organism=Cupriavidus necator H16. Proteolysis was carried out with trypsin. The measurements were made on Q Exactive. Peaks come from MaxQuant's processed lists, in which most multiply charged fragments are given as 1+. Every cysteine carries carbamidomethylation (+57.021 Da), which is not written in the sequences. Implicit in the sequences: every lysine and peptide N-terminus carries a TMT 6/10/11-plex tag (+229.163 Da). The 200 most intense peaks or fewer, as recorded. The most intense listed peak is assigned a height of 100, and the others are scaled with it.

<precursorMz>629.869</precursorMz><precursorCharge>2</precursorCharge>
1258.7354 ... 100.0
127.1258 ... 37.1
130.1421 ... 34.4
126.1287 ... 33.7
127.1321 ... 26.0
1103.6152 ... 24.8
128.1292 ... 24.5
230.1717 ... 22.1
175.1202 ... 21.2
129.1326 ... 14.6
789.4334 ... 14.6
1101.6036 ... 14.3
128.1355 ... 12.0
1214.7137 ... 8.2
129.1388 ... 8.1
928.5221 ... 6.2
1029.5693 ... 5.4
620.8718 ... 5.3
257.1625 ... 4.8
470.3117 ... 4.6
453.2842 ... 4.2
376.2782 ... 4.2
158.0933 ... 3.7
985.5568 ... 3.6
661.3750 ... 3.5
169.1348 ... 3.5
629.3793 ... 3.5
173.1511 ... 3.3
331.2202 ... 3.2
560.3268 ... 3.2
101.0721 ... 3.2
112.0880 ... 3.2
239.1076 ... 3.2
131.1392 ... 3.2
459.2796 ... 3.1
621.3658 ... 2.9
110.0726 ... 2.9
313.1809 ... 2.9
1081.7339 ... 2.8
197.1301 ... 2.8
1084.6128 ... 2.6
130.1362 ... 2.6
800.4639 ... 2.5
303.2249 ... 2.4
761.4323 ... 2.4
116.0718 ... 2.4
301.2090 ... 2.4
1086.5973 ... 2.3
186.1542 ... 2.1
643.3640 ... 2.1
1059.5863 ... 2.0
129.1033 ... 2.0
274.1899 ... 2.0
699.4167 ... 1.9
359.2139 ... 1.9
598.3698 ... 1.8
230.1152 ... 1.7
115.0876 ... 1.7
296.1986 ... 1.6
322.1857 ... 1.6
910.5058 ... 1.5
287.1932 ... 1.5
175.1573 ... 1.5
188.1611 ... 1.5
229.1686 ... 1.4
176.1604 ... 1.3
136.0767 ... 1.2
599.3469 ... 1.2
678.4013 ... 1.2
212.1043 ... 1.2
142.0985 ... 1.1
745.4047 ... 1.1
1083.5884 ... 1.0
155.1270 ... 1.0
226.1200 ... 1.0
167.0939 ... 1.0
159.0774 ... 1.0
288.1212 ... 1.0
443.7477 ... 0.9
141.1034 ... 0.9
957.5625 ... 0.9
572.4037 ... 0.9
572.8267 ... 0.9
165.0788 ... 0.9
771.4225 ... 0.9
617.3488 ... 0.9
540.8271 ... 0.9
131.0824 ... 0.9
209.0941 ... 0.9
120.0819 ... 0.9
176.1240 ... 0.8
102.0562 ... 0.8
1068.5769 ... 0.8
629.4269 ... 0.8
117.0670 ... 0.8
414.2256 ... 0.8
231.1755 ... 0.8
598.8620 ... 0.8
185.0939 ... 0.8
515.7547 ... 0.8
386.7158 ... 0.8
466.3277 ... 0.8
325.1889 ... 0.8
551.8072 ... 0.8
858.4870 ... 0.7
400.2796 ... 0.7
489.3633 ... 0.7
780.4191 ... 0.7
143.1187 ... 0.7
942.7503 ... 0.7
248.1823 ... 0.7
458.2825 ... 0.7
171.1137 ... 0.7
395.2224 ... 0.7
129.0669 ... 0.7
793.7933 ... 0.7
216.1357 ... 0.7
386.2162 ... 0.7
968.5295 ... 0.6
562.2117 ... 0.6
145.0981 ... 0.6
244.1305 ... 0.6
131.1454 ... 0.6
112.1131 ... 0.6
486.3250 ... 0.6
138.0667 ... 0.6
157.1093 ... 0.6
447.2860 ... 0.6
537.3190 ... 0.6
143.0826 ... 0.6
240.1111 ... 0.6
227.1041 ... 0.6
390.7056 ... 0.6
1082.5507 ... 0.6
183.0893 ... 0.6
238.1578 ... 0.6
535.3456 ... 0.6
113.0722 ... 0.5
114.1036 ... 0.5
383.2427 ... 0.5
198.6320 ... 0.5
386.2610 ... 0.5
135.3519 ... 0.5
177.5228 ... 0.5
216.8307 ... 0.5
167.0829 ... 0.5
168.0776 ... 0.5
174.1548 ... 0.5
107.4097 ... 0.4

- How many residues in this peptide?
  9 residues.

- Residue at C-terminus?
  R, that is, arginine.

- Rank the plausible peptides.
    TQTTQPVVR (firm)

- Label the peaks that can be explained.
  1258.7354 is prec | 127.1258 is reporter ion | 130.1421 is reporter ion | 126.1287 is reporter ion | 127.1321 is reporter ion | 128.1292 is reporter ion | 230.1717 is tag ion | 175.1202 is y1 | 129.1326 is reporter ion | 789.4334 is b5 | 128.1355 is reporter ion | 129.1388 is reporter ion | 928.5221 is y8 | 620.8718 is prec-H2O 2+ | 257.1625 is y2-NH3 | 470.3117 is y4 | 453.2842 is y4-NH3 | 158.0933 is y1-NH3 | 985.5568 is b7 | 661.3750 is b4 | 331.2202 is b1 | 560.3268 is b3 | 101.0721 is Imm-Q | 112.0880 is Imm-R-NH3 | 131.1392 is reporter ion | 459.2796 is b2 | 621.3658 is prec-NH3 2+ | 1084.6128 is b8 | 130.1362 is reporter ion | 800.4639 is y7 | 303.2249 is a1 | 643.3640 is b4-H2O | 274.1899 is y2 | 699.4167 is y6 | 598.3698 is y5 | 296.1986 is internal-PVV | 910.5058 is y8-H2O | 957.5625 is a7 | 771.4225 is b5-H2O | 176.1240 is y1 iso1 | 231.1755 is tag ion iso1 | 325.1889 is internal-QPV | 968.5295 is b7-NH3 | 131.1454 is reporter ion | 157.1093 is y1-H2O